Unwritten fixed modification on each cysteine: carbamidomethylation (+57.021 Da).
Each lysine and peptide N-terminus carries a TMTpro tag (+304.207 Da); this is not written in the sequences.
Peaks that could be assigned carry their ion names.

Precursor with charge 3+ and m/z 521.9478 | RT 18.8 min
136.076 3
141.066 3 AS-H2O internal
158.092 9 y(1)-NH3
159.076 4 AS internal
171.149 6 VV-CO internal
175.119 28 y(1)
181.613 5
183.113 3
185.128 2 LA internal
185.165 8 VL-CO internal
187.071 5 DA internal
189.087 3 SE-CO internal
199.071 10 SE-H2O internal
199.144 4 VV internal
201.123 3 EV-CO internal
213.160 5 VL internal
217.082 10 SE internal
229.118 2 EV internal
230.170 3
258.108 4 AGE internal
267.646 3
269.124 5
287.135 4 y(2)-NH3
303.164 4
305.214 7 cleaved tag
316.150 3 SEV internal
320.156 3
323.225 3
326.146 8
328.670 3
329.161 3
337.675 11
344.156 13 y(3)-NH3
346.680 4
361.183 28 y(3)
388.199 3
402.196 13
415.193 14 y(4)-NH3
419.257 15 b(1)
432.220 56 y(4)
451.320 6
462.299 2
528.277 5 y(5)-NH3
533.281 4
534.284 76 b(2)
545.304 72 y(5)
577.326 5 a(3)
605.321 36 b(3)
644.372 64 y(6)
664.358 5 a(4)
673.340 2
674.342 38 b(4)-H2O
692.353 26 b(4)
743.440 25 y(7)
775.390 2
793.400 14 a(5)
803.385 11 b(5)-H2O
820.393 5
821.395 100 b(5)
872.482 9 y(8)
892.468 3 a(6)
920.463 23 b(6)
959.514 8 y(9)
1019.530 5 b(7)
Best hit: NDASEVVLAGER
Reliability: 0.99
Alternatives: none found
Chemical formula: C59[13C]7H111N17[15N]2O24; Calculated mass: 1562.8225 Da; Precursor mass error: -0.6 ppm; Matched intensity: 89%; Bonds covered: 10 of 11; Protein match: E3 ubiquitin-protein ligase UHRF1 (UHRF1, Q96T88); Location: 365-376; Organism: Homo sapiens; Order taken from the database: G10-E11

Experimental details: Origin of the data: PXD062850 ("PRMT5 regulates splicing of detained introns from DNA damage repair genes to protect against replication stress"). The sample was obtained from Homo sapiens. Proteins were proteolysed with trypsin. The mass spectrometer used was Orbitrap Eclipse, with HCD as the fragmentation method.